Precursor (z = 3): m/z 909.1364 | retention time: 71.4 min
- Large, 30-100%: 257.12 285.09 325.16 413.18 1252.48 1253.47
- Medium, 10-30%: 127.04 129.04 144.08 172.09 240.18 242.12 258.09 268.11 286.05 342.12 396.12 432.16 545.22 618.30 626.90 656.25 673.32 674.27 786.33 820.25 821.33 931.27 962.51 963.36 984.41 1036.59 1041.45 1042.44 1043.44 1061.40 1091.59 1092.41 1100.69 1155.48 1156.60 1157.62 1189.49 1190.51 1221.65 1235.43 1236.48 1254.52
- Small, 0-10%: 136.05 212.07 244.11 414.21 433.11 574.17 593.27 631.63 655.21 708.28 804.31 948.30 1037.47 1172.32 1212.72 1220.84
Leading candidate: (+57.02)-NLGALQFTNDDKVPNGPTLQIGNNK
Certainty: 0.80
Precursor neutral mass: 2724.387 Da
What each peak is:
129.04 → y1-H2O
144.08 → a1
172.09 → b1
244.11 → y2-NH3
257.12 → a2
268.11 → b2-NH3
285.09 → b2
325.16 → b3-NH3
342.12 → b3
396.12 → b4-NH3
413.18 → b4
414.21 → b4+i
432.16 → y4
433.11 → y4+i
545.22 → y5
626.90 → y12(2+)
656.25 → y6-NH3
673.32 → y6
674.27 → y6+i
786.33 → y7 or b14(2+)
984.41 → y9
1036.59 → y19(2+)
1041.45 → y10
1042.44 → y10+i
1100.69 → y20(2+)
1155.48 → y11
1252.48 → y12
1253.47 → y12+i

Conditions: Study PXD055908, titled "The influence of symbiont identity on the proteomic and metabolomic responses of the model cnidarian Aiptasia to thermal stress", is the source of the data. Taxon: Exaiptasia diaphana. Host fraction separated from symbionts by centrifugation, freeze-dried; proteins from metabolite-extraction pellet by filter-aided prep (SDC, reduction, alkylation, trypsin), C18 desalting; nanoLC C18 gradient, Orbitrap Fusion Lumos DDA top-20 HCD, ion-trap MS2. Experimental condition: material: host tissue fraction (symbionts removed). The peptides result from digestion with trypsin. The measurements used Orbitrap Fusion Lumos as the mass spectrometer and HCD for fragmentation. MS2 resolution: low (0.5 m/z tolerance).